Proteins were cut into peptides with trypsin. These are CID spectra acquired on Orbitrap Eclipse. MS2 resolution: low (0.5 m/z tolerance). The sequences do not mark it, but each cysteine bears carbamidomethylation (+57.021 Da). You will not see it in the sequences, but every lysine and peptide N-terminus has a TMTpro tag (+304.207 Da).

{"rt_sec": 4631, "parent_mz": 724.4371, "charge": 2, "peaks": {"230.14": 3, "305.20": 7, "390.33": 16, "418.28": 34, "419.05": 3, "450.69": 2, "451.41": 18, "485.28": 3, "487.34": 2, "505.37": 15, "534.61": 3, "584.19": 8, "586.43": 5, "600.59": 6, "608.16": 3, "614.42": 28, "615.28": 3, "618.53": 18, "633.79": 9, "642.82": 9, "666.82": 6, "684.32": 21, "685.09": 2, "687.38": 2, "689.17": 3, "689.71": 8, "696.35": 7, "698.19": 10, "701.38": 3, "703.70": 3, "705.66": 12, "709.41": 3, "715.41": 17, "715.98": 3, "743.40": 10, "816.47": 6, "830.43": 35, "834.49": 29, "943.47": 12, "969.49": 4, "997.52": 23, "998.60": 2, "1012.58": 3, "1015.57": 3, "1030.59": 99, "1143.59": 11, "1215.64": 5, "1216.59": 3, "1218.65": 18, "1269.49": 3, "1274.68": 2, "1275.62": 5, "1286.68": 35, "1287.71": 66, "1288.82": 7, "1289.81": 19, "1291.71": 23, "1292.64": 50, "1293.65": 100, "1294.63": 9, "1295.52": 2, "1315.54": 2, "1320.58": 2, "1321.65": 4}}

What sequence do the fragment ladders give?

The 2+ precursor ion, m/z 724.4371, has neutral mass 1446.860 Da.

y series | from C-terminus | start H2O + H+ (19.018):
y1 451.41: +432.39 = K(+304.21)
y2 614.42: +163.01 = Y
y3 743.40: +128.98 = E
y4 830.43: +87.03 = S
y5 943.47: +113.04 = L/I
y6 1030.59: +87.12 = S
Last y ion to whole peptide (MH+): 417.28 = L/I with the terminal +304.21

b ladder from the N-terminus, baseline proton = 1.007:
b1 418.28: +417.27 = L/I with the terminal +304.21
b2 505.37: +87.09 = S
b3 618.53: +113.16 = L/I
b5 834.49: +215.96 = a gap (could be D + T, or E + S, in either order)
b6 997.52: +163.03 = Y
From: last b ion; to: whole peptide (MH+ - H2O); difference: 432.34 = K(+304.21)

The peptide comes out as ISLSEYK, calculated mass 1446.858 Da. These steps cannot tell L from I.

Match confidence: confident
Peak labels: 451.41: y1+, 614.42: y2+, 743.40: y3+, 830.43: y4+, 943.47: y5+, 1030.59: y6+, 418.28: b1+, 505.37: b2+, 618.53: b3+, 834.49: b5+, 997.52: b6+, 1012.58: y6-H2O+, 487.34: b2-H2O+, 687.38: b4-H2O+, 816.47: b5-H2O+, 390.33: a1+, 969.49: a6+, 715.41: p-H2O++, 615.28: y2+ iso1, 998.60: b6+ iso1